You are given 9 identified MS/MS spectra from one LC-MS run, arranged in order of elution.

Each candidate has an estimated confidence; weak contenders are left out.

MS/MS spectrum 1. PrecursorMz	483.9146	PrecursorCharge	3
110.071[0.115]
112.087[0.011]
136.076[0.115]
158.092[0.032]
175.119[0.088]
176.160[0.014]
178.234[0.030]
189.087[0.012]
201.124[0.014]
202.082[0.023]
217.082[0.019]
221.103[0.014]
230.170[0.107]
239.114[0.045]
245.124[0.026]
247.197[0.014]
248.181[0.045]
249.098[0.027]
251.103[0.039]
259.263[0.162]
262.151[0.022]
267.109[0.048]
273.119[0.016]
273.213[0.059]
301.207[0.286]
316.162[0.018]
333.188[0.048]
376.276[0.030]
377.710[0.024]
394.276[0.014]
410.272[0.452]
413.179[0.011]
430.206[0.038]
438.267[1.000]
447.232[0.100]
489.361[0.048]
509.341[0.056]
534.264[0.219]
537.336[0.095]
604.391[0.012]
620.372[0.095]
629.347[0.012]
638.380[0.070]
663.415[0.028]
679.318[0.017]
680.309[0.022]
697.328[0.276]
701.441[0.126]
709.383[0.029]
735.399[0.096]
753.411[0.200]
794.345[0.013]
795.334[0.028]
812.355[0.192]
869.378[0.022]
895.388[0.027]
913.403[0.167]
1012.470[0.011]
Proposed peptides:
- (+229.16)-AHVTDYSNASR 0.99
Cleavages seen: 10 of 10
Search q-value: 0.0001
Precursor neutral mass: 1448.722 Da
Interpreted peaks:
ion	m/z
imm. H	110.07
imm. R-NH3	112.09
imm. Y	136.08
y1-NH3	158.09
y1	175.12
internal TD-CO	189.09
internal VT	201.12
internal SN	202.08
internal TD	217.08
tag ion	230.17
y2-NH3	245.12
internal YS	251.10
y2	262.15
internal SNA	273.12
a1	273.21
b1	301.21
y3-NH3	316.16
y3	333.19
a2	410.27
y4-NH3	430.21
b2	438.27
y4	447.23
a3	509.34
y5	534.26
b3	537.34
b4-H2O	620.37
b4	638.38
y6-H2O	679.32
y6	697.33
b5-H2O	735.40
b5	753.41
y7-H2O	794.35
y7-NH3	795.33
y7	812.36
y8-H2O	895.39
y8	913.40
y9	1012.47

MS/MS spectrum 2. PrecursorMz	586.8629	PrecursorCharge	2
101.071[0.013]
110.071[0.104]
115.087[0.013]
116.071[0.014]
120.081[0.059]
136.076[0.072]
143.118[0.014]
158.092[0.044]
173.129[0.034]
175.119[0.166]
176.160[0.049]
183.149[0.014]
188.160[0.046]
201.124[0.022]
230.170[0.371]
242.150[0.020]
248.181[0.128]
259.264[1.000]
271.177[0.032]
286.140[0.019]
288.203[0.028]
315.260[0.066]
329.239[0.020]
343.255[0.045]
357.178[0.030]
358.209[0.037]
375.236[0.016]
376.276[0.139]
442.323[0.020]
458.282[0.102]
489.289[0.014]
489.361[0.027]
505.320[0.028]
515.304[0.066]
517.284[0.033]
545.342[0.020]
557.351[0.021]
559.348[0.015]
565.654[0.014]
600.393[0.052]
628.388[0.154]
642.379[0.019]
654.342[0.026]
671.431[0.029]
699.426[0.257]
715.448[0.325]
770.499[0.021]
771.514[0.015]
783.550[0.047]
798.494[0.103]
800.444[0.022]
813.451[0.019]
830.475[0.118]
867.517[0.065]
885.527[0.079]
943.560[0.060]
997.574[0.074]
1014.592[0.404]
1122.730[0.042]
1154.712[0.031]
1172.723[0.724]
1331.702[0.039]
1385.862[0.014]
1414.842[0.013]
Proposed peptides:
- (+229.16)-IDGLAVSLR 0.99
Cleavages seen: 8 of 8
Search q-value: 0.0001
Precursor neutral mass: 1171.711 Da
Interpreted peaks:
ion	m/z
y1-NH3	158.09
y1	175.12
tag ion	230.17
internal GLA	242.15
y2-NH3	271.18
internal DGL	286.14
y2	288.20
a1	315.26
b1	343.26
internal DGLA	357.18
y3-NH3	358.21
y3	375.24
b2	458.28
b3	515.30
y5	545.34
a4	600.39
b4	628.39
a5	671.43
b5	699.43
y7	715.45
a6	770.50
b6	798.49
y8-NH3	813.45
y8	830.48
b7-H2O	867.52
b7	885.53
prec	1172.72

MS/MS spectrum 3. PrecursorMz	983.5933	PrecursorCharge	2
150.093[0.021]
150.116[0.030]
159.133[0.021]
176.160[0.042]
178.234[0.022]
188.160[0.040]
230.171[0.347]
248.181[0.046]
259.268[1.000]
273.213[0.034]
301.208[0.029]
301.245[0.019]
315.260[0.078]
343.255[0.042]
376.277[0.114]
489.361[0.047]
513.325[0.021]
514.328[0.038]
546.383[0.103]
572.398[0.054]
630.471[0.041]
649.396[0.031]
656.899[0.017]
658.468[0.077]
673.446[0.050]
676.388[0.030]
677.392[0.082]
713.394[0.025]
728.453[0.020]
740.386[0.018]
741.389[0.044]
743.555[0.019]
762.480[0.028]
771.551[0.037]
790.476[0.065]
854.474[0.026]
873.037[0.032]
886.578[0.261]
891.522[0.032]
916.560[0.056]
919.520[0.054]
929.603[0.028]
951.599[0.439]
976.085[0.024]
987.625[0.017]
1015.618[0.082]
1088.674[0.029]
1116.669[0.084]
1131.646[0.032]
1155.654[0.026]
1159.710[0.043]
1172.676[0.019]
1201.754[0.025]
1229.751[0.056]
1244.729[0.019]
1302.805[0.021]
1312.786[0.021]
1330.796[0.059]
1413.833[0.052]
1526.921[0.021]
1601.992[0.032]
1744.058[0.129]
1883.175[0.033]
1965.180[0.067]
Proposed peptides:
- (+229.16)-AK(+229.16)LDETLTM(+15.99)LK(+229.16) 0.99
Cleavages seen: 10 of 10
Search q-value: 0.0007
Precursor neutral mass: 1965.172 Da
Interpreted peaks:
ion	m/z
tag ion	230.17
a1	273.21
b1	301.21
y1	376.28
y2	489.36
y3-CH4SO	572.40
a2	630.47
b8-H2O++	656.90
b2	658.47
y4-CH4SO	673.45
a3	743.56
b3	771.55
b4	886.58
prec-CH4SO++	951.60
a5	987.63
b5	1015.62
a6	1088.67
b6	1116.67
y8-CH4SO	1131.65
a7	1201.75
b7	1229.75
y9-CH4SO	1244.73
a8	1302.81
b8-H2O	1312.79
b8	1330.80
b9-CH4SO	1413.83
b10-CH4SO	1526.92
y10-CH4SO	1601.99

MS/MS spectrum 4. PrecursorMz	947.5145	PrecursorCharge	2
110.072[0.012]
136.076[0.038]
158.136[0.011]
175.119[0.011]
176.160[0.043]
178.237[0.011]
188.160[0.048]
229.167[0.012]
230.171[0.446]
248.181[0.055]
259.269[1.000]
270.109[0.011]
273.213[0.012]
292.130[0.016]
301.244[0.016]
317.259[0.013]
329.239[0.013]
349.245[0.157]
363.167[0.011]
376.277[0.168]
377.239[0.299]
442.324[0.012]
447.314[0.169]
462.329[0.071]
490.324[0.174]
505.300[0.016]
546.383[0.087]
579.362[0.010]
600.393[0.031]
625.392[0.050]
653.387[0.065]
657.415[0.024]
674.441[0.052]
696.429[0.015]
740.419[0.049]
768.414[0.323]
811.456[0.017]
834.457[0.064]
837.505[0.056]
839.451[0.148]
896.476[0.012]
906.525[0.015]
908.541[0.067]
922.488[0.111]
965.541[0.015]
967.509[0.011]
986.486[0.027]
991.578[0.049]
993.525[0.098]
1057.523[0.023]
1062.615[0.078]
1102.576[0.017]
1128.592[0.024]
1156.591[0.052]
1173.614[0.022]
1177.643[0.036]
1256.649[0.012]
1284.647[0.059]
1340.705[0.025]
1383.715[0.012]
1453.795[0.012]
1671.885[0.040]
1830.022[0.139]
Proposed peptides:
- (+229.16)-FIYDAM(+15.99)AYQVAK(+229.16) 0.99
Cleavages seen: 11 of 11
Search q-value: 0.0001
Precursor neutral mass: 1893.014 Da
Interpreted peaks:
ion	m/z
imm. Y	136.08
tag ion	230.17
internal YQ	292.13
a1	349.25
internal AYQ	363.17
y1	376.28
b1	377.24
y2	447.31
a2	462.33
b2	490.32
y3	546.38
a3	625.39
b3	653.39
y4-NH3	657.42
y4	674.44
a4	740.42
b4	768.41
a5	811.46
y5	837.51
b5	839.45
y6	908.54
b6-CH4SO	922.49
b6	986.49
y7-CH4SO	991.58
b7-CH4SO	993.53
b7	1057.52
y8-CH4SO	1062.62
b8-CH4SO	1156.59
y9-CH4SO	1177.64
b9-CH4SO	1284.65
y10-CH4SO	1340.71
b10-CH4SO	1383.72
y11-CH4SO	1453.80

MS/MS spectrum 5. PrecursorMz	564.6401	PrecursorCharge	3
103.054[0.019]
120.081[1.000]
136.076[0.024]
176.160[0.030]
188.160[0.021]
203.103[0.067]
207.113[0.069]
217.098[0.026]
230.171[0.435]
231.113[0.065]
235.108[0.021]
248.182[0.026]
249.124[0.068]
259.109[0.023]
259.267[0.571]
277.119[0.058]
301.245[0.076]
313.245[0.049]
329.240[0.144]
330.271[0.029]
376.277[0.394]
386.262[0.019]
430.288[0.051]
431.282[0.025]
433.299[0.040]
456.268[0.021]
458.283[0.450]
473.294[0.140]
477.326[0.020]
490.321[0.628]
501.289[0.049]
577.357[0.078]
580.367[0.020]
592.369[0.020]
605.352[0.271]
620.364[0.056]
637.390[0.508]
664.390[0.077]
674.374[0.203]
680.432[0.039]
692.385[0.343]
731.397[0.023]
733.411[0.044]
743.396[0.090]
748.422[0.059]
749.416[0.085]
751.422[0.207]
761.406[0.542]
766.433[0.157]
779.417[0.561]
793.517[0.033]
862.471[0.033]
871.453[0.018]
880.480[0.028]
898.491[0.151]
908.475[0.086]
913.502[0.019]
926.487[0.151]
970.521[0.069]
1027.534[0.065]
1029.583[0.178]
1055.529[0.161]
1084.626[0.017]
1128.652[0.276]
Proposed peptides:
- (+229.16)-VEFSSFEFNK(+229.16) 0.99
Cleavages seen: 9 of 9
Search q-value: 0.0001
Precursor neutral mass: 1690.898 Da
Interpreted peaks:
ion	m/z
imm. F	120.08
internal FS-CO	207.11
internal FS-H2O	217.10
tag ion	230.17
internal FS	235.11
internal EF-CO	249.12
internal EF-H2O	259.11
internal EF	277.12
a1	301.25
b1	329.24
y1	376.28
a2	430.29
b2	458.28
y2-NH3	473.29
y2	490.32
a3	577.36
b3	605.35
y3-NH3	620.36
y3	637.39
a4	664.39
b4-H2O	674.37
b4	692.39
y4-H2O	748.42
a5	751.42
b5-H2O	761.41
y4	766.43
b5	779.42
a6	898.49
b6-H2O	908.48
y5	913.50
b6	926.49
a7	1027.53
b7	1055.53

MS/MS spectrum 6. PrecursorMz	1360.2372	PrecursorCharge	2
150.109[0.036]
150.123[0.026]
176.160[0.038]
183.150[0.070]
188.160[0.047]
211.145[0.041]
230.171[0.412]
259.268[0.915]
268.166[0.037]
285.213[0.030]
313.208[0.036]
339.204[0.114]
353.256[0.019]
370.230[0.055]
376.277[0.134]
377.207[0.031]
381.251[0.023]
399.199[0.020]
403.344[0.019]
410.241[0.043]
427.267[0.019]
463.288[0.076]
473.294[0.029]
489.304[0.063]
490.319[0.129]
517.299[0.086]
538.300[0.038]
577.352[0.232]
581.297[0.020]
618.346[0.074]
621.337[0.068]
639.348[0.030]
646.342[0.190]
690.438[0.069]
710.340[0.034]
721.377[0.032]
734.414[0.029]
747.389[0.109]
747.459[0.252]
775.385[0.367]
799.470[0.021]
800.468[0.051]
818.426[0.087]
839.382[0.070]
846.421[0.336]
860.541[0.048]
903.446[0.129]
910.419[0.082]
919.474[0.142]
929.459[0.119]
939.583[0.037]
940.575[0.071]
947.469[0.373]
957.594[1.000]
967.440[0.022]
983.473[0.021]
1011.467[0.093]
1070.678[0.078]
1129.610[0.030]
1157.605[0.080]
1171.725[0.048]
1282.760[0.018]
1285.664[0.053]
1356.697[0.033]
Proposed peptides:
- (+229.16)-M(+15.99)GFEEATPIQAQTIPLGLSNK(+229.16) 0.99
Cleavages seen: 15 of 20
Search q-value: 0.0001
Precursor neutral mass: 2718.460 Da
Interpreted peaks:
ion	m/z
tag ion	230.17
internal PLG	268.17
internal PIQ	339.20
b2-CH4SO	370.23
y1	376.28
b1	377.21
internal IPLG	381.25
internal PIQA	410.24
y2-NH3	473.29
y2	490.32
b3-CH4SO	517.30
internal PIQAQ	538.30
y3	577.35
b3	581.30
internal PIQAQT	639.35
b4-CH4SO	646.34
y4	690.44
b4	710.34
y5	747.46
b5-CH4SO	775.39
b5	839.38
b6-CH4SO	846.42
y6	860.54
b6	910.42
y7-H2O	939.58
y7-NH3	940.58
b7-CH4SO	947.47
y7	957.59
a7	983.47
b7	1011.47
y8	1070.68
b9-CH4SO	1157.61
y9	1171.73
y10-NH3	1282.76
b10-CH4SO	1285.66
b11-CH4SO	1356.70

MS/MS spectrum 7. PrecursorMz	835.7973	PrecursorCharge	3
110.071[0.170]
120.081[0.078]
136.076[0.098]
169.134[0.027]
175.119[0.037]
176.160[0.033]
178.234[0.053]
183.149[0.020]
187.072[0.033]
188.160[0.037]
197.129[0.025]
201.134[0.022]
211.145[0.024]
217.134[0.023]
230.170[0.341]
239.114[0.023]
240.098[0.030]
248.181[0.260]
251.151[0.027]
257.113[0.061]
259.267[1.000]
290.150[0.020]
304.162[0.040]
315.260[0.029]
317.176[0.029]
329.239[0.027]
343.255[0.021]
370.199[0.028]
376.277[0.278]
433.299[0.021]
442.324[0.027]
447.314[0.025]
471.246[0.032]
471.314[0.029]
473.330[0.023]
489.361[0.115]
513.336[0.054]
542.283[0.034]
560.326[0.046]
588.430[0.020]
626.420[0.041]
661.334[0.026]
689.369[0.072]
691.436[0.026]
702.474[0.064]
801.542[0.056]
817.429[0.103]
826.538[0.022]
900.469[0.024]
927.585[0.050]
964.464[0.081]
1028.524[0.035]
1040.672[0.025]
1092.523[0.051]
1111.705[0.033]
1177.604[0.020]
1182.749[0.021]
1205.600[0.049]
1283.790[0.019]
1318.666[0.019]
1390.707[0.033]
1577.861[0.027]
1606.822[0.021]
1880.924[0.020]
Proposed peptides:
- (+229.16)-TGTAEQM(+15.99)QIQQEIVNVLK(+229.16) selected as M+1 0.90
Cleavages seen: 11 of 17
Precursor neutral mass: 2504.370 Da (M+1 peak)
Interpreted peaks:
ion	m/z
tag ion	230.17
y1	376.28
y2	489.36
y7-H2O++	513.34
b4	560.33
y3	588.43
b5	689.37
y4	702.47
y5	801.54
b6	817.43
b7-CH4SO	900.47
b7	964.46
b8-CH4SO	1028.52
b8	1092.52
b9	1205.60

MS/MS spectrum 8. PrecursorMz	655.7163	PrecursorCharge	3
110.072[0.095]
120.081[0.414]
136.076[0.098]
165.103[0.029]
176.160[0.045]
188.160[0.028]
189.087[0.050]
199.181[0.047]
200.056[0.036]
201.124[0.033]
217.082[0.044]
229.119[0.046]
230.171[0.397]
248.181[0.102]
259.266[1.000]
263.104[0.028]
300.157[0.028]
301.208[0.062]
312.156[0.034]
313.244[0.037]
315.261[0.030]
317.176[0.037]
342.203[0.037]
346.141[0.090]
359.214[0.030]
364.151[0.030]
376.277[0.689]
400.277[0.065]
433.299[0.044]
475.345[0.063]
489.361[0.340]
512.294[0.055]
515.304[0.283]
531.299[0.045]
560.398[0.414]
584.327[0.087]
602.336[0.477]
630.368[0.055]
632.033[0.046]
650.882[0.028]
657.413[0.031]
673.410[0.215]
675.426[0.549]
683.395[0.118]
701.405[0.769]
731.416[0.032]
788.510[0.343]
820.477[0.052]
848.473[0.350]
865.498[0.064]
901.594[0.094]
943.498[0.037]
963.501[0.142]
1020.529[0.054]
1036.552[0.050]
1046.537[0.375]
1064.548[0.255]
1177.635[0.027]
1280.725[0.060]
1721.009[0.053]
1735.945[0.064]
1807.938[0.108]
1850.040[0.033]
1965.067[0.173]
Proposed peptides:
- (+229.16)-AVDSVFDTILDALK(+229.16) 0.99
Cleavages seen: 13 of 13
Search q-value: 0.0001
Precursor neutral mass: 1964.127 Da
Interpreted peaks:
ion	m/z
imm. F	120.08
internal DT-CO	189.09
internal LD-CO	201.12
internal DT	217.08
internal LD	229.12
tag ion	230.17
internal FD	263.10
internal LDA	300.16
b1	301.21
internal ILD	342.20
internal FDT-H2O	346.14
internal FDT	364.15
y1	376.28
b2	400.28
y2	489.36
b3	515.30
y3	560.40
b4-H2O	584.33
b4	602.34
y4-H2O	657.41
a5	673.41
y4	675.43
b5-H2O	683.40
b5	701.41
y5	788.51
a6	820.48
b6	848.47
y6	901.59
b7	963.50
a8	1036.55
b8-H2O	1046.54
b8	1064.55
b9	1177.64

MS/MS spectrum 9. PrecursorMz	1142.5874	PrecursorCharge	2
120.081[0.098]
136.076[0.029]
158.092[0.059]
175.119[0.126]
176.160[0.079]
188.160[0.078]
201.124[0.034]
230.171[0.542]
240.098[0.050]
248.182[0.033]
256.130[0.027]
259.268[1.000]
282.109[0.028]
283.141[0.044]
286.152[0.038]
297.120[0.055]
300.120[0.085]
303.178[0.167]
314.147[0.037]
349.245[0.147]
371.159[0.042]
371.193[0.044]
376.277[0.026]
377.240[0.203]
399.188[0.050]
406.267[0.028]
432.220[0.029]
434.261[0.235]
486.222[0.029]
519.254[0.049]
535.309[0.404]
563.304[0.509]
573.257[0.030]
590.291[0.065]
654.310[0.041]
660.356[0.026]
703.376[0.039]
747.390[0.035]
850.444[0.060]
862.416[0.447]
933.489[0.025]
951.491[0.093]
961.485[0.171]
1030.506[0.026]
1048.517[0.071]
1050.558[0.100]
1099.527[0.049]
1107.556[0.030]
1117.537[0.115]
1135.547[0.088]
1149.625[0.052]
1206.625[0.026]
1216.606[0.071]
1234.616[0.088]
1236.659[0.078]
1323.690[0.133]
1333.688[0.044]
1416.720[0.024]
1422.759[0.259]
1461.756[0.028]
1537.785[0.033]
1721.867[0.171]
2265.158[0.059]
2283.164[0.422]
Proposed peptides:
- (+229.16)-FGEPSDVSSVVTFLASEGAR 0.99
Cleavages seen: 18 of 19
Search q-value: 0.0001
Precursor neutral mass: 2283.160 Da
Interpreted peaks:
ion	m/z
imm. F	120.08
y1-NH3	158.09
y1	175.12
internal VT	201.12
tag ion	230.17
internal PSD-H2O	282.11
y3-NH3	286.15
internal PSD	300.12
y3	303.18
a1	349.25
internal GEPS	371.16
b1	377.24
internal PSDV	399.19
a2	406.27
y4	432.22
b2	434.26
internal PSDVS	486.22
y5	519.25
a3	535.31
b3	563.30
y6	590.29
b4	660.36
y7	703.38
b5	747.39
y8	850.44
b6	862.42
y9-H2O	933.49
y9	951.49
b7	961.49
b8-H2O	1030.51
b8	1048.52
y10	1050.56
a9	1107.56
b9-H2O	1117.54
b9	1135.55
y11	1149.63
a10	1206.63
b10-H2O	1216.61
b10	1234.62
y12	1236.66
y13	1323.69
b11	1333.69
b12-H2O	1416.72
y14	1422.76
y15	1537.79
y17	1721.87

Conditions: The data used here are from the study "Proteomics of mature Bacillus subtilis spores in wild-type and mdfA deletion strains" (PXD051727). Species: Bacillus subtilis PY79. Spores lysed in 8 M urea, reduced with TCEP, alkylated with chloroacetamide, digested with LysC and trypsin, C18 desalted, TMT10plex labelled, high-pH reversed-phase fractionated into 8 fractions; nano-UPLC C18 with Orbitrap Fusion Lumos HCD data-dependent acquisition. Protease for the digest: trypsin.